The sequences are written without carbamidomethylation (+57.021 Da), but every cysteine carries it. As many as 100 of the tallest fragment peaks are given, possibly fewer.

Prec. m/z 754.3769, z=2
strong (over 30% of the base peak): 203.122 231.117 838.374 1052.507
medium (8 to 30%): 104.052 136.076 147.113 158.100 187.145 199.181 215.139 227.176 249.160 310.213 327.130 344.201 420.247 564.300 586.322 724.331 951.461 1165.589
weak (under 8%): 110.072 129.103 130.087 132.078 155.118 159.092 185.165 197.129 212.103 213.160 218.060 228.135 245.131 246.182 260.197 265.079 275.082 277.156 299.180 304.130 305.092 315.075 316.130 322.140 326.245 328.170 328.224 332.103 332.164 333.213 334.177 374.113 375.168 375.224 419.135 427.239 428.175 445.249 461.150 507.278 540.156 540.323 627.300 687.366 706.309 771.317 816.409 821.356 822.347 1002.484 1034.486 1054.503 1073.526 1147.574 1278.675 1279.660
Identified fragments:
y1+: 147.113
y2+: 260.197
y3+: 375.224
y5+: 586.322
y6+: 687.366
y7+: 816.409
y8+: 1002.484
y9+: 1073.526
b2+: 277.156
b3+: 334.177
y1-H2O+: 129.103
y1-NH3+: 130.087
a2+: 249.160
imm. Y: 136.076
imm. W: 159.092
Peptide: IYGTAWETPNDLK [fairly confident, 90%]
Modifications: none
Monoisotopic mass: 1506.7355 Da
Measured neutral mass: 1506.739 Da
Order not shown by the fragments: I1-Y2, P9-N10
Probably mixed in: MVILTLNCGSSSVK (2+), giving b2+ 231.117, y2+ 246.182, y3+ 333.213, b3+ 344.201, y4+ 420.247, y5+ 507.278, y6+ 564.300, y7+ 724.331, y8+ 838.374, y9+ 951.461, y10+ 1052.507, y11+ 1165.589, y12+ 1278.675

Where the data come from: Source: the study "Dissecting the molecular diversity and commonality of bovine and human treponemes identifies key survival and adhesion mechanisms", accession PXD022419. Sample conditions: material: cell pellet. Digestion was done with trypsin. Run on Q Exactive.